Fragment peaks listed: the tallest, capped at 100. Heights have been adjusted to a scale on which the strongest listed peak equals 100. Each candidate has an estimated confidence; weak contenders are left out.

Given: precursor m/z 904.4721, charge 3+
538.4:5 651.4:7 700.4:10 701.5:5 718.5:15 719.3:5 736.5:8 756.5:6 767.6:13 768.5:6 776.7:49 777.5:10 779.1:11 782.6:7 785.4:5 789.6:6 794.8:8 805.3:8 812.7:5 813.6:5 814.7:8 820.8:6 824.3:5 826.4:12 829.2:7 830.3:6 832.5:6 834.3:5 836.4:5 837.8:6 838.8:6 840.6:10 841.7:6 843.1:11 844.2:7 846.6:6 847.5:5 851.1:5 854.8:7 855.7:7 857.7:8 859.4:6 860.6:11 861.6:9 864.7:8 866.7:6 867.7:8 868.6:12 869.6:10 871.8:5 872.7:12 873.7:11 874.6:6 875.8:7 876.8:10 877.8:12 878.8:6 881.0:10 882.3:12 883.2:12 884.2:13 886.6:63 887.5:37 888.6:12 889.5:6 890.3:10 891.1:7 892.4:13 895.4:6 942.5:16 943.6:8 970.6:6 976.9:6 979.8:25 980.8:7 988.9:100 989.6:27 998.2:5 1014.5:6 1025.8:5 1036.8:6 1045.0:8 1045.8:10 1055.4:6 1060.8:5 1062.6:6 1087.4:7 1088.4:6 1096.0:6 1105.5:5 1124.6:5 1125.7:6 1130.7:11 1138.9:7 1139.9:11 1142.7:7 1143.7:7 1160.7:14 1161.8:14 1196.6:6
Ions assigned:
y4	538.4
y5 +L	651.4
y7 +YQ	942.5
y13^2+	776.7
y14^2+ +V	826.4
y17^2+ +PDL	988.9
b7	736.5
b11	1160.7
b7-18	718.5
b7-18 13C	719.3
y7 13C	943.6
Proposed peptide: ASYLSTLPDLVPQLGTLYQLM[Oxidation]ESR (confident, 99%)
Modified residues: oxidation on M21
Chemical formula: C121H195N29O39S
Precursor mass error: +2.1 ppm
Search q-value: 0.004
Organism: Homo sapiens

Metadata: Source organism: Homo sapiens. Recorded for this sample: strain: HEK293T; material: cells; treatment: bait: MALAT1-targeting guide RNA; method: CARPID proximity labelling, LC-MS/MS. The proteins were cleaved with trypsin. Fragment m/z values are accurate only to about 0.5.